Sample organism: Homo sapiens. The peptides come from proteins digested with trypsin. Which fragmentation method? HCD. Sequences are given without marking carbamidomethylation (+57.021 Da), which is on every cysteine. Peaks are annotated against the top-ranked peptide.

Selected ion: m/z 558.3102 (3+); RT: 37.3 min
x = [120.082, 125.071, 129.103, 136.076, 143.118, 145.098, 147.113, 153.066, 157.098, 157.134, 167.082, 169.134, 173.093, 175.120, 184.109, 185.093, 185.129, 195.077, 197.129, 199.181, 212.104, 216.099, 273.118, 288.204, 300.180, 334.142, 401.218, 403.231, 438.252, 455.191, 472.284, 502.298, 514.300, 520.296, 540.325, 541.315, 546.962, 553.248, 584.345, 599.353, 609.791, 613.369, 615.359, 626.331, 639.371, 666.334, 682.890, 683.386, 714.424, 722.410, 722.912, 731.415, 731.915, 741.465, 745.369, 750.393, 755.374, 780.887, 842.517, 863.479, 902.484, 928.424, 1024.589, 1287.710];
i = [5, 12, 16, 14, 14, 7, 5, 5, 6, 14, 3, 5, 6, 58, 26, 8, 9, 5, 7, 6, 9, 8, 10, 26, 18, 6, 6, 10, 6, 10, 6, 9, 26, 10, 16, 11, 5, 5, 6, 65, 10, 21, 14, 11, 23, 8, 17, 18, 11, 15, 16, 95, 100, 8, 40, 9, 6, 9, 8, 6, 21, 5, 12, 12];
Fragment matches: 731.92 (y13++ iso1), 731.42 (y13++), 599.35 (y5), 175.12 (y1), 184.11 (a2), 639.37 (y11++), 300.18 (y5++), 683.39 (b13-H2O++), 682.89 (y12++), 722.91 (y13-H2O++ iso1), 722.41 (y13-H2O++), 1024.59 (y9), 273.12 (y2-NH3), 403.23 (y3), 520.30 (y14+++), 212.10 (b2), 502.30 (y4), 216.10 (int(SQ)), 185.09 (int(PS)), 197.13 (int(PV)), 157.10 (int(PS-CO)), 169.13 (int(PV-CO)), 195.08 (b2-NH3), 167.08 (int(PS-H2O))
Leading candidate: NPPSPRPSQLPVLDR
Match probability: 99%
Modified residues: none; Chemical formula: C73H121N23O22; Monoisotopic mass: 1671.9057 Da; Precursor mass error: +1.9 ppm; From protein: Helicase SRCAP (SRCAP, Q6ZRS2)